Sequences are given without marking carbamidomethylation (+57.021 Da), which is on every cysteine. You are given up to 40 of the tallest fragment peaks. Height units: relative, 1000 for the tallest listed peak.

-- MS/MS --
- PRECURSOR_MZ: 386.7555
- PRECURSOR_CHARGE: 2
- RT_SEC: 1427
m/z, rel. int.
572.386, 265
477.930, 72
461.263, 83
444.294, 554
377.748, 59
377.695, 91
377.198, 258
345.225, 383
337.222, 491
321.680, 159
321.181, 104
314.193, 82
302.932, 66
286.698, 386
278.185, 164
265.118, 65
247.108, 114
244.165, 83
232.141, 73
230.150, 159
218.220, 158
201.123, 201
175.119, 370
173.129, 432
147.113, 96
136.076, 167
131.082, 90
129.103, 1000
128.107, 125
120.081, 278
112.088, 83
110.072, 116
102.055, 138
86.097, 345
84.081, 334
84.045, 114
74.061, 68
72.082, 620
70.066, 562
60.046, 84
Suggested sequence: VTKVLGR [0.99]
Mods: none | Chemical formula: C34H65N11O9 | Share of listed intensity explained: 55% | Cleavages seen: 6 of 6 | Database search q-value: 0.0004 | From protein: Small ribosomal subunit protein eS28 (RPS28, P62857)
Interpreted peaks:
y1: 175.119
y2: 232.141
y3: 345.225
y4: 444.294
y5: 572.386
y5++: 286.698
y6++: 337.222
b2: 201.123
y5-NH3++: 278.185
a2: 173.129
prec-H2O++: 377.748
internal-TK: 230.150
imm. V: 72.082
imm. T: 74.061
imm. K-NH3: 84.081
imm. L/I: 86.097
imm. R-NH3: 112.088

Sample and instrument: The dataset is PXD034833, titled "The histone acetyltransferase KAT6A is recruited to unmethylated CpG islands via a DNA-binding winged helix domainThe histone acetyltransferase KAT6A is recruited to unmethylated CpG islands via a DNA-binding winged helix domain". The sample material stems from Homo sapiens. Experimental condition: strain: HEK293; material: cells; extract: FLAG immunoprecipitation. The protease here was trypsin. Instrument = Q Exactive HF; fragmentation = HCD.